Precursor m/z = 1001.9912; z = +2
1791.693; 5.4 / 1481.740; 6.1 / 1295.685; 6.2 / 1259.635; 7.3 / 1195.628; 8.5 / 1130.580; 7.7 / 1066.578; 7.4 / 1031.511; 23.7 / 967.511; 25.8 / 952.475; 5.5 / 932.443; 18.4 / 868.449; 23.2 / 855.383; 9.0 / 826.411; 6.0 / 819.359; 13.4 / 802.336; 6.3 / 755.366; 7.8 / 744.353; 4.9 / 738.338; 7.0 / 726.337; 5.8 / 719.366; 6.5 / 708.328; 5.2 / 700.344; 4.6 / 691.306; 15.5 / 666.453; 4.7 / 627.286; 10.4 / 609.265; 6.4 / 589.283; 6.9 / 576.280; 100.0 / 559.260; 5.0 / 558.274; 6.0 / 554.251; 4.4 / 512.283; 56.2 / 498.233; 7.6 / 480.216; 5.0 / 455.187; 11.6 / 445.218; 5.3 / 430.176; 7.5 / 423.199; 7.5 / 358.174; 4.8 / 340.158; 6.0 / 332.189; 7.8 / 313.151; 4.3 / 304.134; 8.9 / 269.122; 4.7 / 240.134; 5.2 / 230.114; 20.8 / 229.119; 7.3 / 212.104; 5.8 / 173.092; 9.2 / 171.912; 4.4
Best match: TAGAGTGEVEVVIQDPM(ox)GQK
Match confidence: 0.98
Other candidates: none close
Molecular formula: C83H139N23O32S
Theoretical neutral mass: 2001.9677 Da
Explained intensity: 68%
Bonds covered: 11 of 19
Species: Homo sapiens
Cleavage: one end was not made by the enzyme
Fragment assignments:
1791.693; 5.4 unknown / 1481.740; 6.1 unknown / 1295.685; 6.2 unknown / 1259.635; 7.3 y11 / 1195.628; 8.5 y11-CH4SO / 1130.580; 7.7 y10 / 1066.578; 7.4 unknown / 1031.511; 23.7 y9 / 967.511; 25.8 unknown / 952.475; 5.5 unknown / 932.443; 18.4 y8 / 868.449; 23.2 y8-CH4SO / 855.383; 9.0 b10-H2O / 826.411; 6.0 unknown / 819.359; 13.4 y7 / 802.336; 6.3 y7-NH3 / 755.366; 7.8 y7-CH4SO / 744.353; 4.9 b9 / 738.338; 7.0 unknown / 726.337; 5.8 b9-H2O / 719.366; 6.5 unknown / 708.328; 5.2 unknown / 700.344; 4.6 unknown / 691.306; 15.5 y6 / 666.453; 4.7 unknown / 627.286; 10.4 unknown / 609.265; 6.4 unknown / 589.283; 6.9 unknown / 576.280; 100.0 y5 / 559.260; 5.0 y5-NH3 / 558.274; 6.0 unknown / 554.251; 4.4 unknown / 512.283; 56.2 y5-CH4SO / 498.233; 7.6 b7-H2O / 480.216; 5.0 unknown / 455.187; 11.6 unknown / 445.218; 5.3 unknown / 430.176; 7.5 int(PM(ox)GQ) / 423.199; 7.5 unknown / 358.174; 4.8 b5 / 340.158; 6.0 b5-H2O / 332.189; 7.8 y3 / 313.151; 4.3 unknown / 304.134; 8.9 unknown / 269.122; 4.7 unknown / 240.134; 5.2 unknown / 230.114; 20.8 b3 / 229.119; 7.3 int(EV) / 212.104; 5.8 b3-H2O / 173.092; 9.2 b2 / 171.912; 4.4 unknown

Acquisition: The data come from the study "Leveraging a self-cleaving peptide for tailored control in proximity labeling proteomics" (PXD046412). The sample was sourced from Homo sapiens. Sample conditions: material: cells; extract: streptavidin pull-down of biotinylated proteins. Enzyme: trypsin. Measured on Q Exactive HF. Note that fragments of known charge are reported as if singly charged.